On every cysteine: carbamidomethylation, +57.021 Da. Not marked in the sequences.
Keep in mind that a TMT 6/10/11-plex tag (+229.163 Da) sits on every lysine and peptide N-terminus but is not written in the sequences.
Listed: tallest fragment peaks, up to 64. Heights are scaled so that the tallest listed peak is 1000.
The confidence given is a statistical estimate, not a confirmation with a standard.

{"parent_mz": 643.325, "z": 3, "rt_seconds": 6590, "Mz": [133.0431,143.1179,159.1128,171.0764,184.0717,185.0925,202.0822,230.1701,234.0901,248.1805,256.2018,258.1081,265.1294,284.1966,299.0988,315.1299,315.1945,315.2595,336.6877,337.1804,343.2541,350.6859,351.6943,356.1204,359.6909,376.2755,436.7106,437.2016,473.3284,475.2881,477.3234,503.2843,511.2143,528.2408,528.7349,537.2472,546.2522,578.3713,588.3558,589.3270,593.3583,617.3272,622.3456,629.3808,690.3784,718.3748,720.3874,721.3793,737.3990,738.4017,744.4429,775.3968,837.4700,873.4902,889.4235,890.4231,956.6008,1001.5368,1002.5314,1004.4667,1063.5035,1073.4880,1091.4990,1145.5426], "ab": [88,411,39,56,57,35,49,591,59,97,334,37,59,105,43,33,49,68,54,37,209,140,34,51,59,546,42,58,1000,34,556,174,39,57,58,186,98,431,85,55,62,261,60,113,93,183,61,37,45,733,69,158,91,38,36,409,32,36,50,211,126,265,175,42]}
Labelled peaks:
mz,ion
376.2755,y1
477.3234,y2
578.3713,y3
738.4017,y4
837.4700,y5
343.2541,b1
503.2843,b2
617.3272,b3
718.3748,b4
775.3968,b5
890.4231,b6
1004.4667,b7
1091.4990,b8
720.3874,y4-18
721.3793,y4-17
1073.4880,b8-18
315.2595,a1
475.2881,a2
589.3270,a3
690.3784,a4
1063.5035,a8
184.0717,internal-NS-18
202.0822,internal-NS
133.0431,immonium C(cam)
230.1701,cleaved tag
Best hit: LCNTGDNSVCTTK
Match confidence: very strong
Monoisotopic mass: 1926.9545 Da; Source protein: Plasma kallikrein (KLKB1, P03952); Protein positions: 374-386; Protein's organism: Homo sapiens; Precursor neutral mass: 1926.953 Da

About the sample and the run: Derived from Homo sapiens. The sample: material: lung tissue; clinical group: never-smoker lung adenocarcinoma without EGFR or ALK alteration; extract: tryptic peptides, high-pH reversed-phase fraction, global proteome; fraction: 20. Digestion enzyme: trypsin. Peptides were fragmented with HCD and the spectra were recorded on Q Exactive.